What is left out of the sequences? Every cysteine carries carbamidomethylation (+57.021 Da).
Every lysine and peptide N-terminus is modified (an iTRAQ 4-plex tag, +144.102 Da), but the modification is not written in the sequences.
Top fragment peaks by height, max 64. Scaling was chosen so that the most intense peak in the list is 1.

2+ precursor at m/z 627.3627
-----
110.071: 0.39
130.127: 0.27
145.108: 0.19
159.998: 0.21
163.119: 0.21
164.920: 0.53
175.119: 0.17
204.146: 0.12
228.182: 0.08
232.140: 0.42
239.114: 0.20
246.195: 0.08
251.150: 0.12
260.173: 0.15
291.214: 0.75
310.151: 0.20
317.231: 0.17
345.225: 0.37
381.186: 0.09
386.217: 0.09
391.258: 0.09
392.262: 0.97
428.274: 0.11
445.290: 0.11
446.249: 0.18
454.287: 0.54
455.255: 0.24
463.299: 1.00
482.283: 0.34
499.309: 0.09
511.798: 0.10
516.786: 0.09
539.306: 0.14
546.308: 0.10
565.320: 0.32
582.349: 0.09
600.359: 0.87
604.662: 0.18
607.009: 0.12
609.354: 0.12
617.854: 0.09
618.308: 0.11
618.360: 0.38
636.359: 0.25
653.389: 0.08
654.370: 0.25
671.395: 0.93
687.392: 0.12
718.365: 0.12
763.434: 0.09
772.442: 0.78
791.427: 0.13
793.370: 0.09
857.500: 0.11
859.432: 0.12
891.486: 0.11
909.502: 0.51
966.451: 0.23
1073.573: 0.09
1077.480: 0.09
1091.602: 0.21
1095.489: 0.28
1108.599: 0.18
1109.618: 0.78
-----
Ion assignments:
291.214,y1 +K
392.262,y2 +T
463.299,y3 +A
600.359,y4 +H
671.395,y5 +A
772.442,y6 +T
909.502,y7 +H
455.255,y7++
511.798,y8++ +L
232.140,b1 +S
345.225,b2 +L
482.283,b3 +H
654.370,b5 +TA
791.427,b6 +H
445.290,y3-H2O
582.349,y4-H2O
653.389,y5-H2O
891.486,y7-H2O
446.249,y7-H2O++
565.320,b4-H2O
636.359,b5-H2O
204.146,a1
317.231,a2
454.287,a3
763.434,a6
618.360,p-H2O++
239.114,internal HT
251.150,internal LH
310.151,internal HTA
381.186,internal TAHA
110.071,imm H
145.108,tag ion
Possible sequences:
- SLHTAHATK, almost certain, 99%
Modifications: only the fixed ones
Calculated mass: 1252.7132 Da
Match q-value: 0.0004
Species: Mus musculus
Neutral mass: 1252.711 Da

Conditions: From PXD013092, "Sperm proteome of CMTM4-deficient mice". Sample organism: Mus musculus. Conditions of this sample: material: sperm; itraq mix: Cmtm4 knockout and wild type. Enzyme: trypsin. MS/MS acquired on Q Exactive.